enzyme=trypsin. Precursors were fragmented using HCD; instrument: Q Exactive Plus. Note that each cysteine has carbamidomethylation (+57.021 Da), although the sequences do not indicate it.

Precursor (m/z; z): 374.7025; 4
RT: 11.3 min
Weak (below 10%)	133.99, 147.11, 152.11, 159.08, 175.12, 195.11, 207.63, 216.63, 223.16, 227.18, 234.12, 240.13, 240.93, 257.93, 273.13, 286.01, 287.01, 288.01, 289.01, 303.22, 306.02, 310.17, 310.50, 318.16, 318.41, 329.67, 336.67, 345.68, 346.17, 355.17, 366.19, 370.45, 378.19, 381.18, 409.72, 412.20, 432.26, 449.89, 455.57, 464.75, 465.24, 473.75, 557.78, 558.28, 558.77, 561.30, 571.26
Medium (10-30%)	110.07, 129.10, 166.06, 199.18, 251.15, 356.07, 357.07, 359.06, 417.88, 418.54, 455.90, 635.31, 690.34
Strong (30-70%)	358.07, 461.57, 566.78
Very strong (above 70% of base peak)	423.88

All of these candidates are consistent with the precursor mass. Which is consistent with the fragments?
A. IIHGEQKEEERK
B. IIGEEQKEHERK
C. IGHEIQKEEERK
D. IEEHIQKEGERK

A.

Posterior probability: 99%
Assigned peaks: y1 (147.11); y2 (303.22); y2^2+ (152.11); y3 (432.26); y3^2+ (216.63); y4 (561.30); y5 (690.34); y5^2+ (345.68); y6^2+ (409.72); y7^2+ (473.75); y9^2+ (566.78); y9^3+ (378.19); y10^2+ (635.31); y10^3+ (423.88); y10^4+ (318.16); y11^3+ (461.57); b2 (227.18); y1-H2O (129.10); y3-H2O^2+ (207.63); y5-H2O^2+ (336.67); y7-H2O^2+ (464.75); y7-NH3^2+ (465.24); y9-H2O^2+ (557.78); y9-NH3^2+ (558.28); a2 (199.18); prec-NH3^4+ (370.45); internal IH-CO (223.16); internal IH (251.15); imm(H) (110.07); y10^4+ M+1 (318.41)